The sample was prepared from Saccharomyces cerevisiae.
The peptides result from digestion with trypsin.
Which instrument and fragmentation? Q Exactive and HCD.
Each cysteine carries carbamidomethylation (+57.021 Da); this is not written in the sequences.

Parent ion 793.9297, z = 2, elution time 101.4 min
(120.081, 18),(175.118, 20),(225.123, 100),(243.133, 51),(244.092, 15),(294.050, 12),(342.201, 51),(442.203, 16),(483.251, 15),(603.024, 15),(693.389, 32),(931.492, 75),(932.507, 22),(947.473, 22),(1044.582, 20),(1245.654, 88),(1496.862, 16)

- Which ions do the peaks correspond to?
  175.12	y1+
693.39	y5+
931.49	y7+
1044.58	y8+
1245.65	y10+
243.13	b2+
342.20	b3+
225.12	b2-H2O+

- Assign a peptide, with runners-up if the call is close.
  [+42.0106]-SLVNSLTHYEILR (0.99)

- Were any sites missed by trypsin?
  No, none.

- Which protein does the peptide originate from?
  Diphthamide biosynthesis protein 4 (JJJ3, P47138), residues 2 to 14.

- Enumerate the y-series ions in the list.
  y1, y5, y7, y8 and y10.

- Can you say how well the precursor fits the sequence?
  Calculation gives m/z 793.9305, hence an error of -1.0 ppm.